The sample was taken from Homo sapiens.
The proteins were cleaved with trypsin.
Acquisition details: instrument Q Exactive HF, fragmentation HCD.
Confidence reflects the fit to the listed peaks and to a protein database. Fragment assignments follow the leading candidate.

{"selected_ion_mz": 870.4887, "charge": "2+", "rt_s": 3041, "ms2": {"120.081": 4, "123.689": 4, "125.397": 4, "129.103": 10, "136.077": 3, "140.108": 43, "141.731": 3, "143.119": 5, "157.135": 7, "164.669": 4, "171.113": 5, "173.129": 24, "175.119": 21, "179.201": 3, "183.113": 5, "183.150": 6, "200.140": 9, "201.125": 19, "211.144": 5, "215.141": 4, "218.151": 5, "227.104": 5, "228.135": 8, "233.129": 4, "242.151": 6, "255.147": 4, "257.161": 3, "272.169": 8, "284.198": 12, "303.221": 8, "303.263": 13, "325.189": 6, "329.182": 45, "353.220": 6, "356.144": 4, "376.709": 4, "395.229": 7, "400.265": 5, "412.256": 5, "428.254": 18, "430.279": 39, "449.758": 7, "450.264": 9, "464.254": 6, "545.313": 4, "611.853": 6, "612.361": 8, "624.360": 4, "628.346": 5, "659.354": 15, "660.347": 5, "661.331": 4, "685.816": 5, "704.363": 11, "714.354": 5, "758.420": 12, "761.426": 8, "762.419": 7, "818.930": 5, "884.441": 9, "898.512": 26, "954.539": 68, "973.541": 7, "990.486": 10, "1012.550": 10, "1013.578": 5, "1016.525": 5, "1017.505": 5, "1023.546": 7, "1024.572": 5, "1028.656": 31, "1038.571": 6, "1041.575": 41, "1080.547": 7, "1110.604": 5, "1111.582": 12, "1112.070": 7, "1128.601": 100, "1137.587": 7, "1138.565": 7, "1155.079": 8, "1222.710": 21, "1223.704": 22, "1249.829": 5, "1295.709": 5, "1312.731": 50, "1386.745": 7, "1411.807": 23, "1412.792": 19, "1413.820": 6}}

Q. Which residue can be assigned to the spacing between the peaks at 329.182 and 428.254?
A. It works out to 99.072, which fits valine (V) (residue mass 99.068).

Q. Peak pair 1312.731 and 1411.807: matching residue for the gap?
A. The gap is 99.076, which matches valine (V), residue mass 99.068.

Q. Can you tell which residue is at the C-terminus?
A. R = arginine.

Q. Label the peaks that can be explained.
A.
- y1 +R, 175.119
- y4 +GVV, 430.279
- y5 +D, 545.313
- y6 +N, 659.354
- y7 +V, 758.420
- y9 +PV, 954.539
- y10 +S, 1041.575
- y11 +S, 1128.601
- y12 +K(+56.03), 1312.731
- y13 +V, 1411.807
- b2 +SL, 201.125
- b3 +Q, 329.182
- b4 +V, 428.254
- b5 +K(+56.03), 612.361
- y2-NH3, 257.161
- y10-H2O, 1023.546
- y11-H2O, 1110.604
- y11-NH3, 1111.582
- y12-NH3, 1295.709
- y14-H2O++, 761.426
- b2-H2O, 183.113
- a2, 173.129
- internal QV-CO, 200.140
- internal QV, 228.135
- internal LQ, 242.151
- internal VK(+56.03), 284.198
- internal QVK(+56.03), 412.256

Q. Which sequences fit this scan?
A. SLQVK(+56.03)SSPVVNDGVVR
Reliability: 90%

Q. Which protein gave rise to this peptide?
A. G-rich sequence factor 1 (GRSF1, Q12849), residues 238 to 253.

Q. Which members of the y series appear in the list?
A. y1, y4, y5, y6, y7, y9, y10, y11, y12 and y13.

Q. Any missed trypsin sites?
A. Missed sites: 0.